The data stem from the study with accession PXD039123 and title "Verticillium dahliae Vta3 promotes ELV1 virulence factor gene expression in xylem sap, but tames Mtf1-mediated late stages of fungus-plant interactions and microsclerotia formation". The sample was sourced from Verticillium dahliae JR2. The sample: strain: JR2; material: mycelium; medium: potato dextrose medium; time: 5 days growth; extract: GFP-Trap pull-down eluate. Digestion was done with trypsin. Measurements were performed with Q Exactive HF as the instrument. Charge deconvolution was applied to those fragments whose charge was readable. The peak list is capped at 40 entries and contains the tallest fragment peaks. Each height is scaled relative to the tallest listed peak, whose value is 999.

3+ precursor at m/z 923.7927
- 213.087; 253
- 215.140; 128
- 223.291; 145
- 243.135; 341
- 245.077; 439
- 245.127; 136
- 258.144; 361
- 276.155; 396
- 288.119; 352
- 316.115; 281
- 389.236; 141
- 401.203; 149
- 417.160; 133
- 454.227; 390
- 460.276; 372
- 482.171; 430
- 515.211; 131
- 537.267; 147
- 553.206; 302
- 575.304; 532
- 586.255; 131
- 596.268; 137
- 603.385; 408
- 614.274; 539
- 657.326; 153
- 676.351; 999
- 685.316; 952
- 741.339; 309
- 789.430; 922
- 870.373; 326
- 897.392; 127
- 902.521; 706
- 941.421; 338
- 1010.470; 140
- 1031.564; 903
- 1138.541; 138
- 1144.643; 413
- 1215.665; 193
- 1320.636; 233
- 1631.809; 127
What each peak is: 213.09: int PD; 215.14: int IT; 243.14: int LE; 245.08: int DE; 258.14: y2-18; 276.16: y2; 288.12: int TAD; 316.12: int ADE; 389.24: y3; 401.20: int ITDA; 417.16: int TADE; 454.23: int PDIQ; 460.28: y4; 515.21: b6; 575.30: y5; 596.27: b7-18; 614.27: b7; 676.35: y6; 685.32: b8; 789.43: y7; 897.39: b10; 902.52: y8; 1010.47: b11; 1031.56: y9; 1138.54: b12; 1144.64: y10; 1215.67: y11; 1631.81: y15
Candidates: {"VGDEGGVAPDIQTADEALELITDAIEK": 0.99}
Elemental formula: C118H193N29O47 | Calculated monoisotopic mass: 2768.3604 Da | Error: -1.5 ppm | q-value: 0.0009 | Observed mass: 2768.356 Da | Order not fixed by the main ion series: V1-G6, P9-D10, T13-E16, E26-K27